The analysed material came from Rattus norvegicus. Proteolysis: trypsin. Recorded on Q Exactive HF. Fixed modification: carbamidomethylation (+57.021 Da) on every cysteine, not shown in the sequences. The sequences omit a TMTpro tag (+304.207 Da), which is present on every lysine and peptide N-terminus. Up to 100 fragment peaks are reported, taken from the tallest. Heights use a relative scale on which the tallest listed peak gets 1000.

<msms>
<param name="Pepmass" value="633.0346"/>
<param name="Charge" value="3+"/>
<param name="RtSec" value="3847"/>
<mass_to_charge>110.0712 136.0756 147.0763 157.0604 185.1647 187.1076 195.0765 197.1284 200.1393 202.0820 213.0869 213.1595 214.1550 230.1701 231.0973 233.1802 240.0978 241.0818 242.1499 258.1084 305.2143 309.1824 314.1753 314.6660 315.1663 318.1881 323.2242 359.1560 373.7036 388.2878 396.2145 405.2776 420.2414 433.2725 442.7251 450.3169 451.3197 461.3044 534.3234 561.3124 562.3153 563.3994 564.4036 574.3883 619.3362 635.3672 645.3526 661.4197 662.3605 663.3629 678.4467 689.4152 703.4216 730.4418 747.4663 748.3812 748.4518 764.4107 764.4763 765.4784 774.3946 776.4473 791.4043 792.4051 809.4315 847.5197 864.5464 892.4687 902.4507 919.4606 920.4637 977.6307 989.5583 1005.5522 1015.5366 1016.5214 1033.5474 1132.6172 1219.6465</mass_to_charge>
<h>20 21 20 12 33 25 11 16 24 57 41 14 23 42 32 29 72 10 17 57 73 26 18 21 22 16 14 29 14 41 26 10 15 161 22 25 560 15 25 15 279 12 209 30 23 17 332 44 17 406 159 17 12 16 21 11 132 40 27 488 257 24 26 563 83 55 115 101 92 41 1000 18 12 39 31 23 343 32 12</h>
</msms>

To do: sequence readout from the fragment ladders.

Precursor m/z 633.0346 at 3+ works out to 1896.082 Da neutral mass.

y series, read from the C-terminus, beginning at water plus a proton (19.018):
y1 451.3197: +432.3019 = K(+304.21)
y2 564.4036: +113.0839 = L/I
y3 678.4467: +114.0431 = N
y4 765.4784: +87.0317 = S
y5 864.5464: +99.0680 = V
y6 977.6307: +113.0843 = L/I
From the final y ion to the full peptide (MH+): 919.46 = an open gap

In the b series, reading runs from the N-terminus and begins at a proton (1.007):
b1 433.2725: +432.2652 = Q with the terminal +304.21
b2 562.3153: +129.0428 = E
b3 663.3629: +101.0476 = T
b4 792.4051: +129.0422 = E
b5 920.4637: +128.0586 = Q
b6 1033.5474: +113.0837 = L/I
b7 1132.6172: +99.0698 = V
b8 1219.6465: +87.0293 = S
From the last b ion to the whole peptide (MH+ - H2O): 659.43 = an open gap

So the match is QETEQLVSNLK, and its mass works out to 1896.081 Da. Note that the steps do not separate L from I.

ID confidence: 99%
Annotation: 451.3197 = y1; 564.4036 = y2; 678.4467 = y3; 765.4784 = y4; 864.5464 = y5; 977.6307 = y6; 433.2725 = b1; 562.3153 = b2; 663.3629 = b3; 792.4051 = b4; 920.4637 = b5; 1033.5474 = b6; 1132.6172 = b7; 1219.6465 = b8; 661.4197 = y3-NH3; 747.4663 = y4-H2O; 748.4518 = y4-NH3; 847.5197 = y5-NH3; 645.3526 = b3-H2O; 774.3946 = b4-H2O; 902.4507 = b5-H2O; 1015.5366 = b6-H2O; 1016.5214 = b6-NH3; 405.2776 = a1; 534.3234 = a2; 635.3672 = a3; 764.4107 = a4; 892.4687 = a5; 1005.5522 = a6; 185.1647 = internal-LV-CO; 187.1076 = internal-VS; 202.0820 = internal-SN; 213.0869 = internal-ET-H2O; 213.1595 = internal-LV; 214.1550 = internal-QL-CO; 231.0973 = internal-ET; 240.0978 = internal-EQ-H2O; 242.1499 = internal-QL; 258.1084 = internal-EQ; 315.1663 = internal-SNL; 359.1560 = internal-TEQ; 305.2143 = intact tag